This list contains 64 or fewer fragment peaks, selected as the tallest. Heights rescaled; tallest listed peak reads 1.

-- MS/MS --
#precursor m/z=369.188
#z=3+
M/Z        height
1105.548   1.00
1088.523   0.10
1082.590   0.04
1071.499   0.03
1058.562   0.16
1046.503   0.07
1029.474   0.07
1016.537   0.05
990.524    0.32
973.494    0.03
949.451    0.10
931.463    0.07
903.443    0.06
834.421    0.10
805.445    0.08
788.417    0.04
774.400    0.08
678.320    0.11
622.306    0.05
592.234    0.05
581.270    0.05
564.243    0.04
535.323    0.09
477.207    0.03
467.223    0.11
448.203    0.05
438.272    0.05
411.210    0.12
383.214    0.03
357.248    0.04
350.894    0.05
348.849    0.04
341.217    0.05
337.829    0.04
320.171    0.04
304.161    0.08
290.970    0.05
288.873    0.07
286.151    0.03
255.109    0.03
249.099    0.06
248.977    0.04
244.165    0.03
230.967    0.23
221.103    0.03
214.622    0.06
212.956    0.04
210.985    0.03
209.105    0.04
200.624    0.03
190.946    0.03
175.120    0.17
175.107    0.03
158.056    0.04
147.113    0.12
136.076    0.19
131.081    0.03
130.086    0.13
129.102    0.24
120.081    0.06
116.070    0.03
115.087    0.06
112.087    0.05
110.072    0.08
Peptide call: DRRPNYER
Estimated probability: 99%
Alternative assignments: none found
Monoisotopic mass: 1104.5425 Da; Backbone bonds with an ion: 7 of 7; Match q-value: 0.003; Protein's organism: Spodoptera frugiperda; Cleavage: one end was not made by the enzyme
Peak labels:
mz,ion
112.087,R-17 immonium
136.076,Y immonium
175.120,y1
214.622,b3(2+)
255.109,b2-17
286.151,y2-18
304.161,y2
320.171,b5(2+)
411.210,b3-17
467.223,y3
564.243,y4-17
581.270,y4
622.306,b5-17
678.320,y5
834.421,y6
973.494,y7-17
990.524,y7
1105.548,prec

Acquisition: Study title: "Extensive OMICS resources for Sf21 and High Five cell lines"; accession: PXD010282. Species listed for the study: Spodoptera frugiperda and Trichoplusia ni. Conditions of this sample: strain: Sf21; material: cells; extract: tryptic peptides, high pH reversed-phase prefractionated; method: MaxQuant Andromeda peak list, HCD FTMS. The enzyme used for digestion was trypsin. Fragments with a clear isotope pattern were recalculated as singly charged ions.